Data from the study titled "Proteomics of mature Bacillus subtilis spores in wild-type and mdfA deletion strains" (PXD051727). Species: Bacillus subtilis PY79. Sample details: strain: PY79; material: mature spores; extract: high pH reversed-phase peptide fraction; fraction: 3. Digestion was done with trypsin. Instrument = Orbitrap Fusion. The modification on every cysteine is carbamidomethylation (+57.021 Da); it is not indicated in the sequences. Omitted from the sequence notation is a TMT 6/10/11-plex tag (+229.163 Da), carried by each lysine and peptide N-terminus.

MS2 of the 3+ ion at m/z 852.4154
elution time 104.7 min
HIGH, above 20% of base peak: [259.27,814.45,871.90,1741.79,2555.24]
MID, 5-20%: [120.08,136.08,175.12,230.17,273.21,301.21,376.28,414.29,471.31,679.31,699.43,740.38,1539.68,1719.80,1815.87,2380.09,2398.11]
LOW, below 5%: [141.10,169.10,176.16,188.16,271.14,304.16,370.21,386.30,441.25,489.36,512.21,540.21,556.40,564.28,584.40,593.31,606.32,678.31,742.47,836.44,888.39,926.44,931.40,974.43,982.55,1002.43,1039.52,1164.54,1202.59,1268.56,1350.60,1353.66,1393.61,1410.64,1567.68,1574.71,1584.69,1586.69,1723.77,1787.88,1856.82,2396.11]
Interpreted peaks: 1741.79: y15+ | 814.45: b6+ | 2555.24: p+ | 175.12: y1+ | 230.17: whole tag | 699.43: b5+ | 301.21: b1+ | 471.31: b3+ | 136.08: Imm-Y | 120.08: Imm-F | 273.21: a1+ | 414.29: b2+ | 1815.87: b15+ | 740.38: y6+ | 1723.77: y15-H2O+ | 584.40: b4+ | 926.44: y8+ | 1856.82: y16+ | 169.10: int(PA) | 1410.64: y12+ | 141.10: int(PA-CO) | 1202.59: y10+ | 1353.66: b11+ | 540.21: int(PAYGE(+21.98)) | 1393.61: y12-NH3+ | 304.16: y2+ | 386.30: a2+ | 1039.52: y9+ | 1787.88: a15+ | 982.55: b8+ | 593.31: y5+ | 556.40: a4+
Proposed peptide: ALGIDDPAYGEYLGEFFAAER with a sodium ion in place of a proton (+21.982 Da); the site is not settled [fairly high]
Protein match: Phosphoserine phosphatase (serB, P94512) | Location: 106-126 | Measured neutral mass: 2554.224 Da